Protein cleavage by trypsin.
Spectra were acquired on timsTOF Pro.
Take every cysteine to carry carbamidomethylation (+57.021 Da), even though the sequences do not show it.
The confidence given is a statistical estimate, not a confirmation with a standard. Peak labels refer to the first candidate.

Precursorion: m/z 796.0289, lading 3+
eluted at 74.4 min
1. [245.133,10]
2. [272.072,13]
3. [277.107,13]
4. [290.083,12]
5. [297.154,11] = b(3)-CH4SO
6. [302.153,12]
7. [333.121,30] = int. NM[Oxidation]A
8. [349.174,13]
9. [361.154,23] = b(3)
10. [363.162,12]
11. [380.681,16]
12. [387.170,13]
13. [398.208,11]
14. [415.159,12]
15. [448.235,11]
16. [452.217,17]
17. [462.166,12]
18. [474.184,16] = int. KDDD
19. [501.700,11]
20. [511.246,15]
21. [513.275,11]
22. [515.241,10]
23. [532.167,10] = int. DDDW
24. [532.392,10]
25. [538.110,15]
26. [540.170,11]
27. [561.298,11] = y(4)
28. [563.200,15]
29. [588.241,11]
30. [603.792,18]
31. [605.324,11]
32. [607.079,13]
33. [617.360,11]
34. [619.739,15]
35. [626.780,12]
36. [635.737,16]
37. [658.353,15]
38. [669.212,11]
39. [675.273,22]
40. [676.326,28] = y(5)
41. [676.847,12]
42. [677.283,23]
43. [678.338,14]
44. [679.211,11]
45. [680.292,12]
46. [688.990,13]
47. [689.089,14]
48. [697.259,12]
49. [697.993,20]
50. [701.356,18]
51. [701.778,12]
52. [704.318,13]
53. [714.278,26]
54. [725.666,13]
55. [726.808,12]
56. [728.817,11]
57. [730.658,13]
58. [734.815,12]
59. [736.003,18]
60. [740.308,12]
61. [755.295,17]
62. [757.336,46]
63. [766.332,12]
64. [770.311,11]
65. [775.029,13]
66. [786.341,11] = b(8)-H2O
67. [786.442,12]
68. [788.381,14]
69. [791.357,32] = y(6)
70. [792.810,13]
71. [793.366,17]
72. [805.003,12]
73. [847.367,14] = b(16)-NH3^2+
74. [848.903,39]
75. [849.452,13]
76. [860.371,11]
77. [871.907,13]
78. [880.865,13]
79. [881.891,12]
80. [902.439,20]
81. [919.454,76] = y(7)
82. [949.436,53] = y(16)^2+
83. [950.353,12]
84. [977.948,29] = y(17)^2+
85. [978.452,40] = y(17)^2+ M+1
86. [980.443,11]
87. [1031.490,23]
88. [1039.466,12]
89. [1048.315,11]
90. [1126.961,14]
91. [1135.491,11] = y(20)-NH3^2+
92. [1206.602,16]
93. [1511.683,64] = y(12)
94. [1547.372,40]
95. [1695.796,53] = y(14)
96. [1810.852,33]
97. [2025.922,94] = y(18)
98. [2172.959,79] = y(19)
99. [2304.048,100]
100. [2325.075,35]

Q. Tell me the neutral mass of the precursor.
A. It comes to 2385.065 Da, via (m/z − 1.00728) × 3.

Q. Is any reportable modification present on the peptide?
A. Yes, the peptide is modified: oxidation on M3.

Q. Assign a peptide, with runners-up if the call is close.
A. VNM[Oxidation]AGSDLACFDAVKDDDWLK (prob. 0.99)

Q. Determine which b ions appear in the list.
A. b3.

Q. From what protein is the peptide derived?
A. Malate dehydrogenase, cytoplasmic (A0A8C7LP27, Oncorhynchus mykiss), residues 287 to 307; number of other genes with the same peptide: 7.